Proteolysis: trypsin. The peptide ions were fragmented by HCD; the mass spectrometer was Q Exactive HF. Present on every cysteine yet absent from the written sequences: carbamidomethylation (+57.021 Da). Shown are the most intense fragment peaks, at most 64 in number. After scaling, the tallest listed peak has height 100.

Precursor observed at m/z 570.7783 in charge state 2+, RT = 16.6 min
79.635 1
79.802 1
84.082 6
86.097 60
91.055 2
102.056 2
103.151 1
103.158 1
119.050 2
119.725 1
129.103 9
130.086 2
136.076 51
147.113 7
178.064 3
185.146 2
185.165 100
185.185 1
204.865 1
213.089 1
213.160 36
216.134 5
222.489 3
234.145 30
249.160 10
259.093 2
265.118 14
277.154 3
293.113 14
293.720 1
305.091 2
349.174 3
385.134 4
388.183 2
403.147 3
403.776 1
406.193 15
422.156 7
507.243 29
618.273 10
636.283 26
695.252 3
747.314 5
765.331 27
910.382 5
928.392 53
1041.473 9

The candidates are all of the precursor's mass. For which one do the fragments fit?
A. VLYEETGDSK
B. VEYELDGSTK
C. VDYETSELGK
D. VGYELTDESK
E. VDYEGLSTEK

Result: A, VLYEETGDSK.

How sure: confident
Fragment annotation: imm. K-NH3 = 84.082, imm. L/I = 86.097, imm. E = 102.056, y1-H2O = 129.103, y1-NH3 = 130.086, imm. Y = 136.076, y1 = 147.113, a2 = 185.165, b2 = 213.160, y2-H2O = 216.134, y2 = 234.145, int LY-CO = 249.160, int EE = 259.093, int YE-CO = 265.118, int LY = 277.154, int YE = 293.113, y3 = 349.174, y4-H2O = 388.183, int ETGD = 403.147, y4 = 406.193, int YEE = 422.156, y5 = 507.243, y6-H2O = 618.273, y6 = 636.283, y7-H2O = 747.314, y7 = 765.331, y8-H2O = 910.382, y8 = 928.392, y9 = 1041.473